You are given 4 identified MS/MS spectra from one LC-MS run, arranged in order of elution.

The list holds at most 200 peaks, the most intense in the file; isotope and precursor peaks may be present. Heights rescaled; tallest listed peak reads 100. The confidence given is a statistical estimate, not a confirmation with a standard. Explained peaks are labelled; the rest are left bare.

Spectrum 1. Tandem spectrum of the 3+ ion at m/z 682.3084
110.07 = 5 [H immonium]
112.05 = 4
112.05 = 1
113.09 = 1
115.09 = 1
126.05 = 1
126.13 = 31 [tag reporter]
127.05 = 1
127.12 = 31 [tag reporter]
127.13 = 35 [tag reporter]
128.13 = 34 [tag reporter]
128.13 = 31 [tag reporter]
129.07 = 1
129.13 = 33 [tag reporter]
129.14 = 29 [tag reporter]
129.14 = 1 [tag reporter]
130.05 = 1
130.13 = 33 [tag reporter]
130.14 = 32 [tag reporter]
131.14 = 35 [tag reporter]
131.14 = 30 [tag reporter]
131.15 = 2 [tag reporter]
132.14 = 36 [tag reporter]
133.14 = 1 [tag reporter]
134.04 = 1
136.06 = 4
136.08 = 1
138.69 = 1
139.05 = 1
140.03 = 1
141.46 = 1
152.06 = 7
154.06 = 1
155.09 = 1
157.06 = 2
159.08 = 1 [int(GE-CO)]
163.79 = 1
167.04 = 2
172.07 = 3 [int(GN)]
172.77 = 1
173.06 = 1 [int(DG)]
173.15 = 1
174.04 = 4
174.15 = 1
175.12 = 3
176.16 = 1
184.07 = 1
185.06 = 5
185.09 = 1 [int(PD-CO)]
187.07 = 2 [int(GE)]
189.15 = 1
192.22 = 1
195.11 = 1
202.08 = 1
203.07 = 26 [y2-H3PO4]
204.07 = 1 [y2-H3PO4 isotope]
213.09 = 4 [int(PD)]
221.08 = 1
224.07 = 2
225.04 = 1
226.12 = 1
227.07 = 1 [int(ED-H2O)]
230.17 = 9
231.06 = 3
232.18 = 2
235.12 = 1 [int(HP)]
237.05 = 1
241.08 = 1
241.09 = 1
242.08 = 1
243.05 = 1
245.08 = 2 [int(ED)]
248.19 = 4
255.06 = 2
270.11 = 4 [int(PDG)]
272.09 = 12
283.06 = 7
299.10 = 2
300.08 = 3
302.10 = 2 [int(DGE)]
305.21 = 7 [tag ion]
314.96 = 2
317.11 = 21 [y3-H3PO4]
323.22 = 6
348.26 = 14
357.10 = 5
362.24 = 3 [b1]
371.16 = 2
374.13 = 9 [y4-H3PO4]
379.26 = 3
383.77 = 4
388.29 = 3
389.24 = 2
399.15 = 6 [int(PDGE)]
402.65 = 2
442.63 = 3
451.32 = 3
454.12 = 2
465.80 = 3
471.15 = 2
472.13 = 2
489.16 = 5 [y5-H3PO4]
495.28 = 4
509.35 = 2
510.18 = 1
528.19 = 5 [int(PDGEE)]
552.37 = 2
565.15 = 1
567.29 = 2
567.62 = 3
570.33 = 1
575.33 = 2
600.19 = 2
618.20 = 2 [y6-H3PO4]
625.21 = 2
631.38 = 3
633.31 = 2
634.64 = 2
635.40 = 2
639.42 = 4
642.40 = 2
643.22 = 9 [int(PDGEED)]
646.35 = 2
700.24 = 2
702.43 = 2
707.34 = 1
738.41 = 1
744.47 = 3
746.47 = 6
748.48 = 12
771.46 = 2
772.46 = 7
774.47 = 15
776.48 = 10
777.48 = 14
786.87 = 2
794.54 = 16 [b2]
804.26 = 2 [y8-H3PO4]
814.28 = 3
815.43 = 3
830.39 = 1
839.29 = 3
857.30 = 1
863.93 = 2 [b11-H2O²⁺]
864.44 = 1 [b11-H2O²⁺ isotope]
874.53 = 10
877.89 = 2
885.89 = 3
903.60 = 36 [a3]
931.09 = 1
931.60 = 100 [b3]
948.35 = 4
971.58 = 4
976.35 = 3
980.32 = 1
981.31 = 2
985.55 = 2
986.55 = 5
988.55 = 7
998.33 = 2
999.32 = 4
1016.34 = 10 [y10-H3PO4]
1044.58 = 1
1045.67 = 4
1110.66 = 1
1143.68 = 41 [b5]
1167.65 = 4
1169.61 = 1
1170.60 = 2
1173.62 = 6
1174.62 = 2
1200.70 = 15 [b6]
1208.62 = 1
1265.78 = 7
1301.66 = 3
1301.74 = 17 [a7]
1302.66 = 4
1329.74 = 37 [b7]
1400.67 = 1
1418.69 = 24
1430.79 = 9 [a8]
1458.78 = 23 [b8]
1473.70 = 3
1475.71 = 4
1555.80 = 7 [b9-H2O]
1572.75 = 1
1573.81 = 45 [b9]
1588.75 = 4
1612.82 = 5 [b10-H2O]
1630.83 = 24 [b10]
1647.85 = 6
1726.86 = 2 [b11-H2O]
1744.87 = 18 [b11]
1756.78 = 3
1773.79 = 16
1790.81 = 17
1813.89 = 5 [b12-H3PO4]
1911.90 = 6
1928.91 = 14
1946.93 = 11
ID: [TMTpro]-GK[TMTpro]HPDGEEDGNS[Phospho]D
Confidence: 0.99
Other contenders: none close
Calculated mass: 2043.9032 Da | Precursor mass error: +0.1 ppm | Protein match: Melanoma-associated antigen D1 (Maged2, Q9ER67) | Taxon: Mus musculus | Order not shown by the fragments: P4-D5, S12-D13

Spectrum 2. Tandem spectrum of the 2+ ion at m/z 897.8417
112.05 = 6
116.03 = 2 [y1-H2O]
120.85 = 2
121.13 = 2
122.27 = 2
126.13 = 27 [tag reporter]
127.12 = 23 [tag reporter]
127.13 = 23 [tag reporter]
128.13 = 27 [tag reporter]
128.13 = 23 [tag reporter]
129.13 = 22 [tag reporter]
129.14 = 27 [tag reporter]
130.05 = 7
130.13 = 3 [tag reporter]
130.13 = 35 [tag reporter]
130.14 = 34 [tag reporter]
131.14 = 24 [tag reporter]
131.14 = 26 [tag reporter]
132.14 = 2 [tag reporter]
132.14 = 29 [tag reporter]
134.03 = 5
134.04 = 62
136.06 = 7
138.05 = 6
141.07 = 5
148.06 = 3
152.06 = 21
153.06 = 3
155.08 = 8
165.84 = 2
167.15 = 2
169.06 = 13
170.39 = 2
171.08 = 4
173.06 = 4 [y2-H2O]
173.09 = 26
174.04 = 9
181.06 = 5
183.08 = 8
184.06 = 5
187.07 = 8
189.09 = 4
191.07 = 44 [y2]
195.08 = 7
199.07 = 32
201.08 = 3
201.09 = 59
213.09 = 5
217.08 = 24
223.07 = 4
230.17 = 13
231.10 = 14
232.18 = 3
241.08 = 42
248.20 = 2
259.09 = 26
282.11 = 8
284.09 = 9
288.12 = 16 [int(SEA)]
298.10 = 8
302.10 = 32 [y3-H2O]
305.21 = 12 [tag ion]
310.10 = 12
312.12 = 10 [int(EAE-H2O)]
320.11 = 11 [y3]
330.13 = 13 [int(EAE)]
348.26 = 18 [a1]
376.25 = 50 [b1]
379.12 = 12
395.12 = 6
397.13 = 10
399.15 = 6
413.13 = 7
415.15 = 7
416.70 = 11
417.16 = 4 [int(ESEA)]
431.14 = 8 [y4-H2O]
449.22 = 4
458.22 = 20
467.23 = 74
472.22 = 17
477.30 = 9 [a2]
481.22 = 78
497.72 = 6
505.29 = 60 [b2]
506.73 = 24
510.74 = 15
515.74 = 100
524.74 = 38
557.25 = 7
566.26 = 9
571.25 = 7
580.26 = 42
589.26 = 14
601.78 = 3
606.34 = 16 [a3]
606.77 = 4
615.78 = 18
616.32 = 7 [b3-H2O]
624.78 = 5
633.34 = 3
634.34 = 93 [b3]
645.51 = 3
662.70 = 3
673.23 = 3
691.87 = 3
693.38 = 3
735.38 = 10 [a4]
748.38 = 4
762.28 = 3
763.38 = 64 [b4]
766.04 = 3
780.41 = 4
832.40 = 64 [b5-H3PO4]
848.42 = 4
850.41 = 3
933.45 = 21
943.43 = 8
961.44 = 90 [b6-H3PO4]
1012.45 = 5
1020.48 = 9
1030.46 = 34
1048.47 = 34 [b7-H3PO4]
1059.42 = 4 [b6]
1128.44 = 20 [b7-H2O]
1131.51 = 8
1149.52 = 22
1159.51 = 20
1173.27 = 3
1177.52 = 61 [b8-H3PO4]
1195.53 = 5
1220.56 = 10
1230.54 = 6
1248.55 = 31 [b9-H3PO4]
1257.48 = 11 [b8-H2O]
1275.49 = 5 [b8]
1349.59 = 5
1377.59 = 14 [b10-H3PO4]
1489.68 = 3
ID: [TMTpro]-AEEES[Phospho]ESEAEEGD
Confidence: 0.99
Other contenders: none close
Calculated mass: 1793.6689 Da | Precursor mass error: -0.0 ppm | Protein match: eIF5-mimic protein 2 (Bzw1, Q9CQC6) | Taxon: Mus musculus | Order not shown by the fragments: S5-E6, S7-E8, A9-E10, G12-D13

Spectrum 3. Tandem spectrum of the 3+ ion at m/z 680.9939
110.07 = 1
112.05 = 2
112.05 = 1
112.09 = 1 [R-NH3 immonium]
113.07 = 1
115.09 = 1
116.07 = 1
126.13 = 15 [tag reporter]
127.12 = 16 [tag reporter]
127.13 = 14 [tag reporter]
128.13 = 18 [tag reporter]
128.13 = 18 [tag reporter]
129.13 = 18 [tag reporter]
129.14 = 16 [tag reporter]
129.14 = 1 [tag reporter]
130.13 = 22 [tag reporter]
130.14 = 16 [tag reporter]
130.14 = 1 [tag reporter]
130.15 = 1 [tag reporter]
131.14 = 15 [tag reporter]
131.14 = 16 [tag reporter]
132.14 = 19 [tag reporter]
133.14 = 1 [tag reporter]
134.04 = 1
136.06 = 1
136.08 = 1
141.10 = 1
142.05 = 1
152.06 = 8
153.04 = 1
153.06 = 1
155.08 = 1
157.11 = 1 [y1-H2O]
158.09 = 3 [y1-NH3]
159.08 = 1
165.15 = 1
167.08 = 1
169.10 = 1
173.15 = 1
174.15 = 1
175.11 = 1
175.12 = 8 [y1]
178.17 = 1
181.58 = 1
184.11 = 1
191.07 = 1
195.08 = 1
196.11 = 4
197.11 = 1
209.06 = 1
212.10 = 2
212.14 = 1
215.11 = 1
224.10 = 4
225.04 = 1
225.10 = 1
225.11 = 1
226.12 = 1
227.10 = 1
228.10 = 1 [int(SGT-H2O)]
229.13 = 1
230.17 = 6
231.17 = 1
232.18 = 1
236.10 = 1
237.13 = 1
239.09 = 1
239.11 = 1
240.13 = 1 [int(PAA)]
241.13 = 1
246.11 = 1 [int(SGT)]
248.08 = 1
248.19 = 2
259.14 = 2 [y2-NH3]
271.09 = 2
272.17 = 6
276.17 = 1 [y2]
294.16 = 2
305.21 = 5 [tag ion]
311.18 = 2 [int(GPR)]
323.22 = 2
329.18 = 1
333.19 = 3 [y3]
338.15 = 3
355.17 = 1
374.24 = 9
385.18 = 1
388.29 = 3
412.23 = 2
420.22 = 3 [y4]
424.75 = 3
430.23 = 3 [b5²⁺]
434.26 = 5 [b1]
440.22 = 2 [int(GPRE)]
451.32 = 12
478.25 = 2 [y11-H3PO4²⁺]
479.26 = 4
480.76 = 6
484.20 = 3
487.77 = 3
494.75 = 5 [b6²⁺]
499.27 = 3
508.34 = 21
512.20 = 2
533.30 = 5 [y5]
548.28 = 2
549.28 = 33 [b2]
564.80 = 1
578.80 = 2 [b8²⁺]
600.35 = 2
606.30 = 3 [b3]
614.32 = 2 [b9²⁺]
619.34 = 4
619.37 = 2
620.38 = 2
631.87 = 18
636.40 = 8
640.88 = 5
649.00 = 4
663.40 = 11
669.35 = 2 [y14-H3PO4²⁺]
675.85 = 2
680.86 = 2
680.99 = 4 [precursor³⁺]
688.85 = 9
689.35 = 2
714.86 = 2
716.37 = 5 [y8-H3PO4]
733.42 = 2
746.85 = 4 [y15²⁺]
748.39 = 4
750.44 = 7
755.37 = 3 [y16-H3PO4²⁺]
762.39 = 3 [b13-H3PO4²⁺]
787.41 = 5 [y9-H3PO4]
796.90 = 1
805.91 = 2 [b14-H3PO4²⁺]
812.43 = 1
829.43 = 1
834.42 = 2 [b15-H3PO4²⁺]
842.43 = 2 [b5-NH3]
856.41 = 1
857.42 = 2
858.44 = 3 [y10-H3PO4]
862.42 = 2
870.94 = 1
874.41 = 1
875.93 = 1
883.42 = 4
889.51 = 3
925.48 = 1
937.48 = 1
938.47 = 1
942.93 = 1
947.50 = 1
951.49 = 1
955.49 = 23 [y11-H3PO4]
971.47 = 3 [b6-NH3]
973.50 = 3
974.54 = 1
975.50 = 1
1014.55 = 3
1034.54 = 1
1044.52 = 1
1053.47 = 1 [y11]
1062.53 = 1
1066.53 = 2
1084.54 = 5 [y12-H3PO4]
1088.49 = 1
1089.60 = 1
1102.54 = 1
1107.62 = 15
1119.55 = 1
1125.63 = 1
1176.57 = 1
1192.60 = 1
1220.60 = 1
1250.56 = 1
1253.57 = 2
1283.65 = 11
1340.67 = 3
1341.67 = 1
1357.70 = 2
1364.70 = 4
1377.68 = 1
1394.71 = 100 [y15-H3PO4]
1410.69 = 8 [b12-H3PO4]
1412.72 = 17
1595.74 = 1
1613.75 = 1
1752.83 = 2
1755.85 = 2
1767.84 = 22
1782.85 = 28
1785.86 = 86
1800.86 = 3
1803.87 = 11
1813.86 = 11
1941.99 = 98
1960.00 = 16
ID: [TMTpro]-EN[Deamidated]GPREPAAGGS[Phospho]LSGTR
Confidence: 0.90
Other contenders: none close
Calculated mass: 2039.9598 Da | Precursor mass error: +0.0 ppm | Protein match: TBC1 domain family member 10A (Tbc1d10a, P58802) | Taxon: Mus musculus | Order not shown by the fragments: P4-R5, P7-A8, G10-S12

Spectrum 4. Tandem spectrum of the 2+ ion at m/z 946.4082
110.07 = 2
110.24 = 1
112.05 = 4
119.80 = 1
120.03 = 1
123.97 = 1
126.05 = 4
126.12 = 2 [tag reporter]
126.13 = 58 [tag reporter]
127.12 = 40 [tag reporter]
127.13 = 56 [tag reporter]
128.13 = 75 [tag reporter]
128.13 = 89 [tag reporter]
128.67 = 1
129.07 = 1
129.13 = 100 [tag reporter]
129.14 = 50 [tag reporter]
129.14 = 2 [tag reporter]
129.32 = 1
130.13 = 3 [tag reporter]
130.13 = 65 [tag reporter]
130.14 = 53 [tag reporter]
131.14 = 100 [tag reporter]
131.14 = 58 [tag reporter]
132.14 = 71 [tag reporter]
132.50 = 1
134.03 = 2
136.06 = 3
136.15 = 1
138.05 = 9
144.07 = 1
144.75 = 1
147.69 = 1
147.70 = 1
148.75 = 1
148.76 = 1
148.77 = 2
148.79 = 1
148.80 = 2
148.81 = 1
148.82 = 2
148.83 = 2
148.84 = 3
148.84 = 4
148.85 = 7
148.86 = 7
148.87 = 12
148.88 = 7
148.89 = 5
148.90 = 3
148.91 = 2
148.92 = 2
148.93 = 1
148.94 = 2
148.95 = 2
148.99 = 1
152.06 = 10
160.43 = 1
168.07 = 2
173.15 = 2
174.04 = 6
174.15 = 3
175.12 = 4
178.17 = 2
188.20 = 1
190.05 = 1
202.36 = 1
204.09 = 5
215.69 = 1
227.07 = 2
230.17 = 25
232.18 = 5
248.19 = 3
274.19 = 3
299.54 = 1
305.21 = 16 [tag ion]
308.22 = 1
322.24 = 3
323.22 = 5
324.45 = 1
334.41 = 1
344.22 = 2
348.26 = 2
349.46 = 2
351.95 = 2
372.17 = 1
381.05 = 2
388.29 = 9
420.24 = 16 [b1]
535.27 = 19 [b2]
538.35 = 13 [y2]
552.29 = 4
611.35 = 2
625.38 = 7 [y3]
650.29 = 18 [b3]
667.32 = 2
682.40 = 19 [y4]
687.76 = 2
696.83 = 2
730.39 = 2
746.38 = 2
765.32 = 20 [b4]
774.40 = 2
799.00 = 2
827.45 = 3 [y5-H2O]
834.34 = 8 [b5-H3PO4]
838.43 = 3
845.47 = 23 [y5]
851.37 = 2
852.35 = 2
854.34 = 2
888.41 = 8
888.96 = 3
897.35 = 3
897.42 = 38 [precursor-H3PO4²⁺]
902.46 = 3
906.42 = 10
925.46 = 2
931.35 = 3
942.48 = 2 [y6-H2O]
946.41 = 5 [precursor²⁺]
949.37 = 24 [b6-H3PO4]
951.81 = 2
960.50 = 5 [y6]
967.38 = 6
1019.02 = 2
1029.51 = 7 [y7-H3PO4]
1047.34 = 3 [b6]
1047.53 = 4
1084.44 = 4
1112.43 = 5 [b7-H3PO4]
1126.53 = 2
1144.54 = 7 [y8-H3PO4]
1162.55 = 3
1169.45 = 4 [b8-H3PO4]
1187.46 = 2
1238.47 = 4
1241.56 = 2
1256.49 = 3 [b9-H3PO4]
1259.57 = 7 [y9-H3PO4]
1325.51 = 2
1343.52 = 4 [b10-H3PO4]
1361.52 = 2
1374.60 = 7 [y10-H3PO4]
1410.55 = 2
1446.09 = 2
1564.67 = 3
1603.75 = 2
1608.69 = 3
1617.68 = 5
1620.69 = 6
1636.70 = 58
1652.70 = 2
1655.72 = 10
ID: [TMTpro]-DDDDS[Phospho]DYGSSK[TMTpro]
Confidence: 0.99
Other contenders: none close
Calculated mass: 1890.8017 Da | Precursor mass error: +0.1 ppm | Protein match: Nuclear ubiquitous casein and cyclin-dependent kinase substrate 1 (Nucks1, Q80XU3) | Taxon: Mus musculus | Order not shown by the fragments: S10-K11

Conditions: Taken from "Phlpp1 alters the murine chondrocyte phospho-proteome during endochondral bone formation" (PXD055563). Taxon: Mus musculus. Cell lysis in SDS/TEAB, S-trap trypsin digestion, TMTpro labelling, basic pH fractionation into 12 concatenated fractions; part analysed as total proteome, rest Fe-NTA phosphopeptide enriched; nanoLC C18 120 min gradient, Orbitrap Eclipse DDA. Conditions of this sample: material: chondrocytes; extract: phosphopeptide enriched (Fe-NTA); fraction: 03. The digest was prepared with trypsin.